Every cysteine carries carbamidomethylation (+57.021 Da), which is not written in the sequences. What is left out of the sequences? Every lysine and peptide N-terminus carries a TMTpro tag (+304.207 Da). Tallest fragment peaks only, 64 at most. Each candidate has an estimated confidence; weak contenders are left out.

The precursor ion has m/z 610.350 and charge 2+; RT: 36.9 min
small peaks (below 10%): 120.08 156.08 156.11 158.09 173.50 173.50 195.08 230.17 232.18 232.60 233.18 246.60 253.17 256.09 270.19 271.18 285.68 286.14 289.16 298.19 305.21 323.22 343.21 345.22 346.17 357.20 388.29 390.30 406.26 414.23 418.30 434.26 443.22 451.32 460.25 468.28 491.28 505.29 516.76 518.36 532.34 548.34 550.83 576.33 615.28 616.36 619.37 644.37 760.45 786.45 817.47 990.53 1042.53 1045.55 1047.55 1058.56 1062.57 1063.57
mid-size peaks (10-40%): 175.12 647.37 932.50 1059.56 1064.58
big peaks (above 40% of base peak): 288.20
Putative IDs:
1) EAAALGDIR [very strong, 99%]
Modifications: only the fixed ones; Formula: C46[13C]7H91N13[15N]2O17; Calculated mass: 1218.6893 Da; Share of listed intensity explained: 60%; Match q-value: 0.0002; Measured neutral mass: 1218.685 Da
Assignments:
288.20	y2
175.12	y1
932.50	b7
647.37	b4
576.33	b3
434.26	b1
305.21	tag ion
786.45	y8
271.18	y2-17
505.29	b2
158.09	y1-17
760.45	b5
406.26	a1
817.47	b6
286.14	int LGD
443.22	y4-17
619.37	a4
460.25	y4
548.34	a3
644.37	y6
270.19	y2-18

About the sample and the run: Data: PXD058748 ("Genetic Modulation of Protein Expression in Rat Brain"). This one is from Rattus norvegicus. Sample details: material: whole brain. Peptides were produced with trypsin as the protease. Which instrument and fragmentation? Orbitrap Fusion and HCD.